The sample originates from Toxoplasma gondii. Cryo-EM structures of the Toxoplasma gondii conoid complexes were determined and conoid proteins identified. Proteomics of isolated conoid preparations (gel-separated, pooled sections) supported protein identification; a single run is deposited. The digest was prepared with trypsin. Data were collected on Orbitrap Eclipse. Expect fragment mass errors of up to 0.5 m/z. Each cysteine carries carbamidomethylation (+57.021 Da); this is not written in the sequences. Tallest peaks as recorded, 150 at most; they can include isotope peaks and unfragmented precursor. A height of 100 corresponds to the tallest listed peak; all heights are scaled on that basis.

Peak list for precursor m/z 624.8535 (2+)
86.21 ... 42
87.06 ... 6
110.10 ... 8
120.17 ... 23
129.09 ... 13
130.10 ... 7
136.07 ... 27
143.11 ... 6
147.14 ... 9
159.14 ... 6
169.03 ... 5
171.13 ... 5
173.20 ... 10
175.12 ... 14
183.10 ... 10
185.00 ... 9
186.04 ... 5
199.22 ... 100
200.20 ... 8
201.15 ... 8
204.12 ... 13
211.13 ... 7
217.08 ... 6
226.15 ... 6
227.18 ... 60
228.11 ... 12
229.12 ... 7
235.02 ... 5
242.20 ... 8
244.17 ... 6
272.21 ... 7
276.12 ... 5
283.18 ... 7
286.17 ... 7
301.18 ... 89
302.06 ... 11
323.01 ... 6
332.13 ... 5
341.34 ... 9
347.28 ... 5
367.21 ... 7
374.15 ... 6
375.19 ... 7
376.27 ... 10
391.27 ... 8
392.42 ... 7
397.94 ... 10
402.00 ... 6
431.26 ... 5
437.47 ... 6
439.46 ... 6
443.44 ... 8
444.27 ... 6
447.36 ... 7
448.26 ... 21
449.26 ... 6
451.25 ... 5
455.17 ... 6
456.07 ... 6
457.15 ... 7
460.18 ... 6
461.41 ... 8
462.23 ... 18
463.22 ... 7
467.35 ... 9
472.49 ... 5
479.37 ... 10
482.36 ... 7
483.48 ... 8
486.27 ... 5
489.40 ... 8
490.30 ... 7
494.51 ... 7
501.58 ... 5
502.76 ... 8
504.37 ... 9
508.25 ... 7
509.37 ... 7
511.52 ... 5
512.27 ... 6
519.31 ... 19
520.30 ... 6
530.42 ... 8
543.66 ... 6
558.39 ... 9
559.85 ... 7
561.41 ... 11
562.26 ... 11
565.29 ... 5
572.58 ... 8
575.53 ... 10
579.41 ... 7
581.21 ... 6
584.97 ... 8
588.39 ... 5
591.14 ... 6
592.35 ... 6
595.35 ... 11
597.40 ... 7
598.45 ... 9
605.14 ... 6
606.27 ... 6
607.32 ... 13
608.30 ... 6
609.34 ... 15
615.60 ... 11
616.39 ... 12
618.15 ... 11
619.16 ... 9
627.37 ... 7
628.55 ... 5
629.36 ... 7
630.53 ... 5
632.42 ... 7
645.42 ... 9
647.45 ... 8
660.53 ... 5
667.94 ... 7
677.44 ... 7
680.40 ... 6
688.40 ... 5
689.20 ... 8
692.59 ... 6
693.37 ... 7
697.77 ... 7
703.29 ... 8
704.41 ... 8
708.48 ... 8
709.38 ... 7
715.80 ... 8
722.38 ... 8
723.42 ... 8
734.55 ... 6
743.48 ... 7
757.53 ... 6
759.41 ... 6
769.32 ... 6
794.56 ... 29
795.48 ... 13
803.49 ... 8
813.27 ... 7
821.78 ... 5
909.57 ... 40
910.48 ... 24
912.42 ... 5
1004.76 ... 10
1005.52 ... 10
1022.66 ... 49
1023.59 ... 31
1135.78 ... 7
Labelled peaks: 147.14 -> y_1; 204.12 -> y_2; 301.18 -> y_3; 448.26 -> y_4; 519.31 -> y_5; 647.45 -> y_6; 794.56 -> y_7; 397.94 -> y_7 2+; 909.57 -> y_8; 1022.66 -> y_9; 227.18 -> b_2; 129.09 -> y_1-H2O; 283.18 -> y_3-H2O; 431.26 -> y_4-NH3; 199.22 -> a_2; 120.17 -> imm(F); 449.26 -> y_4 isotope; 520.30 -> y_5 isotope; 795.48 -> y_7 isotope; 910.48 -> y_8 isotope; 1023.59 -> y_9 isotope
Sequences that fit:
* LLIDFQAFPGK (prob. 99%)
Mods: none
Elemental formula: C61H93N13O15
Calculated monoisotopic mass: 1247.6914 Da
Share of listed intensity explained: 36%
Bonds covered: 9 of 10
Precursor neutral mass: 1247.692 Da
Stretches of unproven order: none